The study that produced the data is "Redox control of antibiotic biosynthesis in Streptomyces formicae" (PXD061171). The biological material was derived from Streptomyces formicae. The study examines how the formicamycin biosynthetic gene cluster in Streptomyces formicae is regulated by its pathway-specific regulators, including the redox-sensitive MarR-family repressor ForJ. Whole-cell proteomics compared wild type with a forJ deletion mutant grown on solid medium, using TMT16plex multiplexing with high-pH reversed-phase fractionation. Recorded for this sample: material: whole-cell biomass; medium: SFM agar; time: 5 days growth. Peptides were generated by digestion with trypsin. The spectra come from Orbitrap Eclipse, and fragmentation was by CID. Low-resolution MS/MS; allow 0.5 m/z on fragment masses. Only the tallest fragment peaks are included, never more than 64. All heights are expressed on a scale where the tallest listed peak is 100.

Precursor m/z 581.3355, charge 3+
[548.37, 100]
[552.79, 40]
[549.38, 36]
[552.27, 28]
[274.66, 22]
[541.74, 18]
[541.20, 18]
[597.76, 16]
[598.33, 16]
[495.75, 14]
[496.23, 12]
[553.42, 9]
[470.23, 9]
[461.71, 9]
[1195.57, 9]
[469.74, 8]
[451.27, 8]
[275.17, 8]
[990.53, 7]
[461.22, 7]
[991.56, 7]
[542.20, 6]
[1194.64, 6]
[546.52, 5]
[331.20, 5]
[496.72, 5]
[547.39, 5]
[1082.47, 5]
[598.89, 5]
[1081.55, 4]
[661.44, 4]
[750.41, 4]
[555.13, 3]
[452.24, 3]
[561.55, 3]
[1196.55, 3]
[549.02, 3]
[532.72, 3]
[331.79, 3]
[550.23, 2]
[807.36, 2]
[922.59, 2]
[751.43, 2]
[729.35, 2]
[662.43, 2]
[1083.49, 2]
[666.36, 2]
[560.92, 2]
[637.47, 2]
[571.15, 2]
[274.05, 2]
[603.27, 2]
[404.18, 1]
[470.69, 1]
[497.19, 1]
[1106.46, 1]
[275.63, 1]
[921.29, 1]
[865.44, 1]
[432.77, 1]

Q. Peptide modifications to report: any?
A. Yep: a TMTpro tag on the N-terminus, carbamidomethylation on C9 and a TMTpro tag on K12.

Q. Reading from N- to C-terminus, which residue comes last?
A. K (lysine).

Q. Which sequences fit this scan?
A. [TMTpro]-AGIGFGGGC[Carbamidomethyl]LPK[TMTpro]
How sure: confident, 99%

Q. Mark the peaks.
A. y_2 (548.37) | y_2++ (274.66) | b_9++ (541.74) | b_10++ (597.76) | b_8++ (461.71) | y_1 (451.27) | b_10 (1194.64) | b_3 (546.52) | y_3++ (331.20) | b_9 (1081.55) | y_3 (661.44) | b_5 (750.41) | b_6 (807.36) | b_5 13C (751.43) | y_3 13C (662.43)